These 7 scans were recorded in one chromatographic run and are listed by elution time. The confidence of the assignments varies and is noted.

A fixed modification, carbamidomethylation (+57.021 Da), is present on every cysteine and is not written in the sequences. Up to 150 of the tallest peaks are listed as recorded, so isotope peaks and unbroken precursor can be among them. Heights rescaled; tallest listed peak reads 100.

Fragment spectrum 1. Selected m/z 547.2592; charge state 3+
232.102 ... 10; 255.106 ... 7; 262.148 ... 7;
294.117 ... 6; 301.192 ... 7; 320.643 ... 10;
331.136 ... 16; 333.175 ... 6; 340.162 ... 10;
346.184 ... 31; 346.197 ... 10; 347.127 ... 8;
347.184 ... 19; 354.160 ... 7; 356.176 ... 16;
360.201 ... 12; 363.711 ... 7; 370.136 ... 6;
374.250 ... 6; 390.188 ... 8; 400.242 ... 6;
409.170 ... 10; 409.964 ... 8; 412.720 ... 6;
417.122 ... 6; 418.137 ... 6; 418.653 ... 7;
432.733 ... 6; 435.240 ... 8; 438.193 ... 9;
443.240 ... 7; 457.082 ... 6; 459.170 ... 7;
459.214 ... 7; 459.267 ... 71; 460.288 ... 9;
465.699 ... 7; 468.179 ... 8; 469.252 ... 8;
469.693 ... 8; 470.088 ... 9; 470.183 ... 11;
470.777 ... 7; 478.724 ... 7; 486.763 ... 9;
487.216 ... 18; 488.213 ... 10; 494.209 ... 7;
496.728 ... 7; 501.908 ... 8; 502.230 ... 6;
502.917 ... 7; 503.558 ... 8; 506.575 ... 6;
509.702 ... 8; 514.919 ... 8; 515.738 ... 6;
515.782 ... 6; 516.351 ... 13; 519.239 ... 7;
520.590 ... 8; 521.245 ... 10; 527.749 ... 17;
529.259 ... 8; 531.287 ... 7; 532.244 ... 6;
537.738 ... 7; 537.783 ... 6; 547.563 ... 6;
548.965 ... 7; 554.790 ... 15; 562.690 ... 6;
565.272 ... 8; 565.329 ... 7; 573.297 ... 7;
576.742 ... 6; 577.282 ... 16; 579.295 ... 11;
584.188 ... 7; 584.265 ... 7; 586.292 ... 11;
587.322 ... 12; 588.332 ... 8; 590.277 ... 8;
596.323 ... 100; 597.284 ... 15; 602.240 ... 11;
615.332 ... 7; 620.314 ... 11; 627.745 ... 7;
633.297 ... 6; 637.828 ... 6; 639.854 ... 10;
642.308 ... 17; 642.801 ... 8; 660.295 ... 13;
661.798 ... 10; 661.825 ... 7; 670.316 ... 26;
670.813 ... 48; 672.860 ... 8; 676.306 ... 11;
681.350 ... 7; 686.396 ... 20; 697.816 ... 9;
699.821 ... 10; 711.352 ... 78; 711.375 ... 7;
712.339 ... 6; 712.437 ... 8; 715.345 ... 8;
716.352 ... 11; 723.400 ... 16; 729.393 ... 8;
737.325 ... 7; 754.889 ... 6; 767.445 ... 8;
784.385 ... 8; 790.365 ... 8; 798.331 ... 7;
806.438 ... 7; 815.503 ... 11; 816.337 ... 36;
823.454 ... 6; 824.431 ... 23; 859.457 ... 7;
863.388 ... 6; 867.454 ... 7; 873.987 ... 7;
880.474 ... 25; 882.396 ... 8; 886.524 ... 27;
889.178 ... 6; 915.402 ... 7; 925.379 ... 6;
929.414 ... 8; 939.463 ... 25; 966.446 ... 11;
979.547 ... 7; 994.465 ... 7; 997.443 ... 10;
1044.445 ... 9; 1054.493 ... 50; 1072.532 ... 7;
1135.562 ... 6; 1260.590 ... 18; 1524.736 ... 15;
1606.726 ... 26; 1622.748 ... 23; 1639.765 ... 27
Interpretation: unknown
Observed mass: 1638.756 Da
Several fragments fit a peptide of similar m/z: QM[+15.9949]GNSEVGHVNLGAGR, charge 3, m/z 547.93; its peaks: 360.201 y4 | 587.322 y6 | 686.396 y7 | 823.454 y8 | 880.474 y9 | 979.547 y10

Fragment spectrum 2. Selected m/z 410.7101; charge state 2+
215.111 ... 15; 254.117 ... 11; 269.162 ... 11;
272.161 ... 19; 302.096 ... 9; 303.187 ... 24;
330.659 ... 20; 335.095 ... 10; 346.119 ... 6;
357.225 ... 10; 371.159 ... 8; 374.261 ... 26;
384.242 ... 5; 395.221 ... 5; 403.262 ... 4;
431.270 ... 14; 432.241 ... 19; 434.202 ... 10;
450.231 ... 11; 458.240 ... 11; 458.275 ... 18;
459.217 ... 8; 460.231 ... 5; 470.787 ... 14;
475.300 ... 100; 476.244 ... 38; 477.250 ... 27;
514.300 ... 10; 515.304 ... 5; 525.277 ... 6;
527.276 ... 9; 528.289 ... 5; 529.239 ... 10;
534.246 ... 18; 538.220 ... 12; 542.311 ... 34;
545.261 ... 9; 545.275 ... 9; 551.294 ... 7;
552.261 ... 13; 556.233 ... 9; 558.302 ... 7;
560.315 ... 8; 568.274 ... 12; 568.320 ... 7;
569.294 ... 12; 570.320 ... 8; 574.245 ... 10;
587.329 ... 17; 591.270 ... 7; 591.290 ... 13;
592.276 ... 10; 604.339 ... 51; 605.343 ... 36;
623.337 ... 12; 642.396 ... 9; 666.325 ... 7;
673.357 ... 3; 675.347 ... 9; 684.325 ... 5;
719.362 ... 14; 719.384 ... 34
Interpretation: unassigned
Observed mass: 819.406 Da

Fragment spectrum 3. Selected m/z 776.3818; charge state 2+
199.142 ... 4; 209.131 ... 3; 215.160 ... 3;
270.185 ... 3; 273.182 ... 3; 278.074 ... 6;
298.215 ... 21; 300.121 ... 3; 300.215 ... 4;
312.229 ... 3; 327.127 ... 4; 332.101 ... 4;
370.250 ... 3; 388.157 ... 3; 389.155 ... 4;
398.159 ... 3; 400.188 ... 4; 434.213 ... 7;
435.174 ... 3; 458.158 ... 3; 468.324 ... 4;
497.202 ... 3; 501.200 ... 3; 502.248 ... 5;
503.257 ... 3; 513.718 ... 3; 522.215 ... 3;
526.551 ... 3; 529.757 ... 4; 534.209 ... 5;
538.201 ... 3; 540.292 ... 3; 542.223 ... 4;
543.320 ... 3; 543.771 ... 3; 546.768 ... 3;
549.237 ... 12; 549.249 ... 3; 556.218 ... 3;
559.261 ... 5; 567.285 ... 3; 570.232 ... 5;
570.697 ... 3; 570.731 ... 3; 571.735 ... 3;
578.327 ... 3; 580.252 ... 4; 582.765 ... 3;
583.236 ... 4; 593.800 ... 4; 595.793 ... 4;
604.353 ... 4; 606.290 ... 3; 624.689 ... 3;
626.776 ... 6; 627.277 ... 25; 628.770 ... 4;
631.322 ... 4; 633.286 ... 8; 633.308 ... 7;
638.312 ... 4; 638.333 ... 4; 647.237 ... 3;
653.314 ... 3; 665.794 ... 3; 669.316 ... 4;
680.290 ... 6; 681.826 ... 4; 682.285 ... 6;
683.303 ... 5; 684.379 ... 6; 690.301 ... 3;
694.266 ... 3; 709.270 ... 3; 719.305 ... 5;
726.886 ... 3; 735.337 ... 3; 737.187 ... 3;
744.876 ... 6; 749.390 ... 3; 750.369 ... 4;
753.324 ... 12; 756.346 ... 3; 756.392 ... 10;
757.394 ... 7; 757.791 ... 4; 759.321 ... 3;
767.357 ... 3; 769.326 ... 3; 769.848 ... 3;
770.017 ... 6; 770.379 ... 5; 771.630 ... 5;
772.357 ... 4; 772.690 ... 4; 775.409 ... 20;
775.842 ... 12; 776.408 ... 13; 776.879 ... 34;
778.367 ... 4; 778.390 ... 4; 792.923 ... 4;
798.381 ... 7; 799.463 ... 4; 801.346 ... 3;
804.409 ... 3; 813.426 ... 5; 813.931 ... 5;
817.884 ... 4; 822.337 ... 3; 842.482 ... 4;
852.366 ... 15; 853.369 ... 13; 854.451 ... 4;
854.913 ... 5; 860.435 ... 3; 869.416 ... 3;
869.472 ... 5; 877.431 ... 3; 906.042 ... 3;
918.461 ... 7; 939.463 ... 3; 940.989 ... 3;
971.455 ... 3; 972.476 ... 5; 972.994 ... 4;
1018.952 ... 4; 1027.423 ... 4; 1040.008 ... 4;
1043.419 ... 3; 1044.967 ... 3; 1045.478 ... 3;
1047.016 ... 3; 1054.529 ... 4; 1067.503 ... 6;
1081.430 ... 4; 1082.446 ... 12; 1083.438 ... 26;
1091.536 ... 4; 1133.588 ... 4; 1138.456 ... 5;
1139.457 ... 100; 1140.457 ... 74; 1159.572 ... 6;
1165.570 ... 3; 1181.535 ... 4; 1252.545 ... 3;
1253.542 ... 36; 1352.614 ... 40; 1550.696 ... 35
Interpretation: no reliable match
Observed mass: 1550.749 Da
Several fragments fit a peptide of similar m/z: VVVLGGGDTAMDCVR, charge 2, m/z 774.88; its peaks: 199.142 b2 | 298.215 b3 | 549.249 y4 | 680.290 y5 | 852.366 y7 | 869.472 b10 | 1138.456 y11

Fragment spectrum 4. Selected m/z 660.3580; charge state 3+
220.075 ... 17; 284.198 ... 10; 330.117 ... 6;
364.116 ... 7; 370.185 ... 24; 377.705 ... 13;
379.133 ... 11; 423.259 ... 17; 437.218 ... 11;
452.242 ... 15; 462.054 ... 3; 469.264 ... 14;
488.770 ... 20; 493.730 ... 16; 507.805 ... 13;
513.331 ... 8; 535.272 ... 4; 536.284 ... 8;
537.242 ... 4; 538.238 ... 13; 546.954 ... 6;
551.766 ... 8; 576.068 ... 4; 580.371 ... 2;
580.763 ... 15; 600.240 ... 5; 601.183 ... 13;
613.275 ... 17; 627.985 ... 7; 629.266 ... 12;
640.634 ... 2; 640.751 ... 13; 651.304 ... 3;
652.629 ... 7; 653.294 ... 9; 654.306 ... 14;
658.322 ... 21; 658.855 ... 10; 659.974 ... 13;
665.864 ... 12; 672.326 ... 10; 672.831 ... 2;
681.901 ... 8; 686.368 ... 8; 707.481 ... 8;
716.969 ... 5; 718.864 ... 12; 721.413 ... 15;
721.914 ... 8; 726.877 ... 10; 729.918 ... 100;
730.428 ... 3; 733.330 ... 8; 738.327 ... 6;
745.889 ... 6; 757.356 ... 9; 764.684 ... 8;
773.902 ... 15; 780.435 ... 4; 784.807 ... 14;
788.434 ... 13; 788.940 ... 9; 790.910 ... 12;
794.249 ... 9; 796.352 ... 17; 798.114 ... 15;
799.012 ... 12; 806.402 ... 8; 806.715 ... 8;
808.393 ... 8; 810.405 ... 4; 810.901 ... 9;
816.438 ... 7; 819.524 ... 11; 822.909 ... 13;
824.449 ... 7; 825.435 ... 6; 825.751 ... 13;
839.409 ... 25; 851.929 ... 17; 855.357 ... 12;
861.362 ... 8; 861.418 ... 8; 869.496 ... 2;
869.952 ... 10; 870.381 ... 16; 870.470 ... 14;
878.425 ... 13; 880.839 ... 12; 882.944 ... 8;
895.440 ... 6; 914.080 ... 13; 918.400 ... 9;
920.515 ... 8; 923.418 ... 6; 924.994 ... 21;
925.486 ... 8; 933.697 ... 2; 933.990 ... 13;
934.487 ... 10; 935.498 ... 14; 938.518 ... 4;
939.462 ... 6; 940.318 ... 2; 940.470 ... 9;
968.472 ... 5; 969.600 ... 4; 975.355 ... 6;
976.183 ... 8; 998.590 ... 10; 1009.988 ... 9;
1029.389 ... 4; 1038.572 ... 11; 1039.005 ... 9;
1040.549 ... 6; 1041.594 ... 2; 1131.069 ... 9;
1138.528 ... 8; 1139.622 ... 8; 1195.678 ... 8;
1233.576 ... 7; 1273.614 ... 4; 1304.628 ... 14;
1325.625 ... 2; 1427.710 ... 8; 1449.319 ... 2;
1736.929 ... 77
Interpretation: LEYDPNRSANIALVLYK [30%]; or something else [70%]
Observed mass: 1978.052 Da
Annotation: 423.259 y3 | 580.763 b10(2+) | 721.413 y13-NH3(2+) | 721.914 y13-NH3(2+) M+1 | 729.918 y13(2+) | 819.524 y7 | 1273.614 b11 | 1736.929 y15

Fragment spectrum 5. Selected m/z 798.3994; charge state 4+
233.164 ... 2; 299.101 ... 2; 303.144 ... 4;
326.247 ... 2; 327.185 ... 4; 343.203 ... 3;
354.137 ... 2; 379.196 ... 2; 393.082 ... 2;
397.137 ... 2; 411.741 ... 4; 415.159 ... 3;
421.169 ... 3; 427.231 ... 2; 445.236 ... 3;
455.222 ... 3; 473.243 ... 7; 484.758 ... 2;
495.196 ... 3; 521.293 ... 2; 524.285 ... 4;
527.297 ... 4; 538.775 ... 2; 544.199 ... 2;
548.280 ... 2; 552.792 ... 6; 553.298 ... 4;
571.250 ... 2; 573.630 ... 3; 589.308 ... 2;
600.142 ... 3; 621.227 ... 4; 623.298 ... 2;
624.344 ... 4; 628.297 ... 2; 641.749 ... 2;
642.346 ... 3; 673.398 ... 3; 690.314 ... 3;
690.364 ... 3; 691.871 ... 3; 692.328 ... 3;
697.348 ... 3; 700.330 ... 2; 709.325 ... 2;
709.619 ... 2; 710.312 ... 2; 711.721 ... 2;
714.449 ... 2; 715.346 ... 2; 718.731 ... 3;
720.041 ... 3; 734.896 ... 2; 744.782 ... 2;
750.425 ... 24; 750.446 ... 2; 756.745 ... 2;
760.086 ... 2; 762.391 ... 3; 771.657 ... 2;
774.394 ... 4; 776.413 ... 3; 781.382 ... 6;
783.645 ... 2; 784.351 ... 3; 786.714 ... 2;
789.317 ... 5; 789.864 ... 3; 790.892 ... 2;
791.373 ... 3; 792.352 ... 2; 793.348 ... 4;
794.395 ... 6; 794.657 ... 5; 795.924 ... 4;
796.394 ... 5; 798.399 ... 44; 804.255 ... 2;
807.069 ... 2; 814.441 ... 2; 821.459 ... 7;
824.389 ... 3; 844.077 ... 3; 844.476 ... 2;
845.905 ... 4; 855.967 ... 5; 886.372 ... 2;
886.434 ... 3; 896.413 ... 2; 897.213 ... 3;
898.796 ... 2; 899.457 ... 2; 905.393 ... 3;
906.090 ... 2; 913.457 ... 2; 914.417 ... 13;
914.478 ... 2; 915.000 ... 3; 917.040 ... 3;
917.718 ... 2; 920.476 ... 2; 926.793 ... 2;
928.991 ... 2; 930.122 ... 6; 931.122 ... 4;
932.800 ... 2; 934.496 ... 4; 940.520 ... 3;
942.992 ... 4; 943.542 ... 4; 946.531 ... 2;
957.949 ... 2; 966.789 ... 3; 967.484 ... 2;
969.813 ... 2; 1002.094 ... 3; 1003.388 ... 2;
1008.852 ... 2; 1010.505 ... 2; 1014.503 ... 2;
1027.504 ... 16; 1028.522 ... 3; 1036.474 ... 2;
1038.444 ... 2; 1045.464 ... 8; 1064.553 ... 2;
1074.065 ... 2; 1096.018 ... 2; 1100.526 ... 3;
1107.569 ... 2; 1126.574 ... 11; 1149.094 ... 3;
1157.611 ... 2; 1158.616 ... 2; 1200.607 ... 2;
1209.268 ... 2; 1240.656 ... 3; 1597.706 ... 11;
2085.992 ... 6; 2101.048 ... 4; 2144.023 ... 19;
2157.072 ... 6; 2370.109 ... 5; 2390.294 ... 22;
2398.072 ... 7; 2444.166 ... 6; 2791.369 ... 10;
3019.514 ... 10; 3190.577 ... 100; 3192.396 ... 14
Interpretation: unidentified
Observed mass: 3189.568 Da

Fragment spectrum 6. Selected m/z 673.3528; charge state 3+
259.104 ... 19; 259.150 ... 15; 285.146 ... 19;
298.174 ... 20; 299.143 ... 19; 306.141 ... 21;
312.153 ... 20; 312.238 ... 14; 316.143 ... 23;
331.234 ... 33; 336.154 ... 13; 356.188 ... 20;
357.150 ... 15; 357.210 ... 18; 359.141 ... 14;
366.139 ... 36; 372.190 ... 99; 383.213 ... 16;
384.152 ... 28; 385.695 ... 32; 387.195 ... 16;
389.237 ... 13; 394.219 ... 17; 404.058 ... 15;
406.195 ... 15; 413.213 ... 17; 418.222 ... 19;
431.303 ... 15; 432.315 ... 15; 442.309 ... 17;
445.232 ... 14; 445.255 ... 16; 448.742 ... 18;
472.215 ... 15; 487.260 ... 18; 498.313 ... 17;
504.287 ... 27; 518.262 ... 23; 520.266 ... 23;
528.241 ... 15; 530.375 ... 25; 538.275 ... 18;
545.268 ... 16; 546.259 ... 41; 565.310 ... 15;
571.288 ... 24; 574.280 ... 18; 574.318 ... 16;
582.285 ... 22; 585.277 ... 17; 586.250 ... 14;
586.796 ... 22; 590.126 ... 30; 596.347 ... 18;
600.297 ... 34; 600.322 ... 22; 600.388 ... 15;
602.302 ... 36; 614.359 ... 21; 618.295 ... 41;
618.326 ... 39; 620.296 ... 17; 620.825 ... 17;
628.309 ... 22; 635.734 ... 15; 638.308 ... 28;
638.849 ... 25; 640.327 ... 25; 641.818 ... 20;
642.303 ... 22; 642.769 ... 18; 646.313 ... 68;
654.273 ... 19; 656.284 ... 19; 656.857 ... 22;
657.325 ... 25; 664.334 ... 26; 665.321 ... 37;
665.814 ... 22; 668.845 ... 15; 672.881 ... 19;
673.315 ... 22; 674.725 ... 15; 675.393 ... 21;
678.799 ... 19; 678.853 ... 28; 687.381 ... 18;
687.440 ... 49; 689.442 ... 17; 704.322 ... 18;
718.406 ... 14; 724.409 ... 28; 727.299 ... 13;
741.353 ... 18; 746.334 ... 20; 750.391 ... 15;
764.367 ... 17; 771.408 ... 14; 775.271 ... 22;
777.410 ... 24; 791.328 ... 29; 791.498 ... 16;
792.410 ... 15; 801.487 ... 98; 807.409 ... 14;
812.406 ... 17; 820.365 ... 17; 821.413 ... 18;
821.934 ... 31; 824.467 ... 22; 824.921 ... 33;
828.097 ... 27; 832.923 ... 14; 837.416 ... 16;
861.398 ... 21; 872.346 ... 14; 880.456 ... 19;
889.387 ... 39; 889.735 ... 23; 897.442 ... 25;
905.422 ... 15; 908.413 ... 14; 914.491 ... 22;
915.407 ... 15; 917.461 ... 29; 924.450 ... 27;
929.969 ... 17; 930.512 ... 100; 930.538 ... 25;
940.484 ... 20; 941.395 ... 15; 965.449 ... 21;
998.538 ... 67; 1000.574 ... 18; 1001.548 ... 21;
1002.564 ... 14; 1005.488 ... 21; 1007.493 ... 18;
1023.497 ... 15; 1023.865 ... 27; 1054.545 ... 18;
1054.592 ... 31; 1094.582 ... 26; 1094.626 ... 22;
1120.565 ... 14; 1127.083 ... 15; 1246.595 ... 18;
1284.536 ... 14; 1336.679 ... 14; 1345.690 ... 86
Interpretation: not identified
Observed mass: 2017.037 Da

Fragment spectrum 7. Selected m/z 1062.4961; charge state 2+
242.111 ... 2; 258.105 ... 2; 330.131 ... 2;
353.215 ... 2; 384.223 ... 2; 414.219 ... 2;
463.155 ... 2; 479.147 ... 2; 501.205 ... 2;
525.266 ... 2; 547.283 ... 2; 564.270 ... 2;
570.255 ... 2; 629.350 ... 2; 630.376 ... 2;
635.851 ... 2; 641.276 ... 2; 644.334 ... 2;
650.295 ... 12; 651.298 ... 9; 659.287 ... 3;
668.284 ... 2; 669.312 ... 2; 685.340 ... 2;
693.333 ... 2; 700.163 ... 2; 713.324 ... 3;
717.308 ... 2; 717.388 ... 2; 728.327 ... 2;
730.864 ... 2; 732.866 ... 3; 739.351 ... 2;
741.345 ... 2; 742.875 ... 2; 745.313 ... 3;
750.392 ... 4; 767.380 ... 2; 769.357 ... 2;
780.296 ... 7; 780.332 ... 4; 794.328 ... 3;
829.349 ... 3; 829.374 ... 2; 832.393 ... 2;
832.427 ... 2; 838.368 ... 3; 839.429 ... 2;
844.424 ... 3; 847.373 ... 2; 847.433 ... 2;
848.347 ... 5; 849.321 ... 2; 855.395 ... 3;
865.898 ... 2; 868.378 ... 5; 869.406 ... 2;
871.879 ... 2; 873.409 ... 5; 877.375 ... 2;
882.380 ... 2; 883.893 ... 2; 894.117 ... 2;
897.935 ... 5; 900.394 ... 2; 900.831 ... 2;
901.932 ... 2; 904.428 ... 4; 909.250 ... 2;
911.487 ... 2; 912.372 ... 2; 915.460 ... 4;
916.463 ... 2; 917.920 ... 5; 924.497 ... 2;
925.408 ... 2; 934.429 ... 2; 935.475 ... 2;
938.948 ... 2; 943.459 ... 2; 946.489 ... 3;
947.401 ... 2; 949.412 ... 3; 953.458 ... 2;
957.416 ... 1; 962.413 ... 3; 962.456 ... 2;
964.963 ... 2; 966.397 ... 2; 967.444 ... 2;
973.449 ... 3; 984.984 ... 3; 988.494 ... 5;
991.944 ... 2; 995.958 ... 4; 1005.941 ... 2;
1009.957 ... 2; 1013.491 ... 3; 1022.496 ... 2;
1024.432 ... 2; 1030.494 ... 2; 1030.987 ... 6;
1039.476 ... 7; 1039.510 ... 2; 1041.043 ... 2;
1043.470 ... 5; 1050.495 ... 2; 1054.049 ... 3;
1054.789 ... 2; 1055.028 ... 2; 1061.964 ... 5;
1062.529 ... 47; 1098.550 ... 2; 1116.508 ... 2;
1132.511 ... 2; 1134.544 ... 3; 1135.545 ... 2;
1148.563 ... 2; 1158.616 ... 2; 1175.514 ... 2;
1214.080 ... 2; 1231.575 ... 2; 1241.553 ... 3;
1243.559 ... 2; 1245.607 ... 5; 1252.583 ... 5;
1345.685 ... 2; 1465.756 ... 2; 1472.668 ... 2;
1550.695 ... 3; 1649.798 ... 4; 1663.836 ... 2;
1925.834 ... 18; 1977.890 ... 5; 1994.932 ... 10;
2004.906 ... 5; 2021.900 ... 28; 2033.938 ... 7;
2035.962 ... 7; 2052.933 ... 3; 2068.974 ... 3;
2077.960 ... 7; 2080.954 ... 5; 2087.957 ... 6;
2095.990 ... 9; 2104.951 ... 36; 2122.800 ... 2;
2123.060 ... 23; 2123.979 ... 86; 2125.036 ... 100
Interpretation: unassigned
Observed mass: 2122.978 Da

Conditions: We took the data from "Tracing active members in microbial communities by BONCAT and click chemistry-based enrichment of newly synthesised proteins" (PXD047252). Organisms in this study: Saccharomyces cerevisiae and Escherichia coli str. K-12 substr. W3110. The study develops a workflow to enrich newly synthesised proteins labelled by BONCAT (azidohomoalanine) using click chemistry and streptavidin affinity capture for metaproteomics. It was tested on a mixture of AHA-labelled E. coli shifted from glucose to lactose and unlabelled yeast. It was then applied to a laboratory biogas reactor community shifted from glucose to ethanol. Experimental condition: extract: newly synthesised protein eluate (amino acid-blocked streptavidin beads). The digestion used trypsin. Instrument | Bruker Daltonics timsTOF series.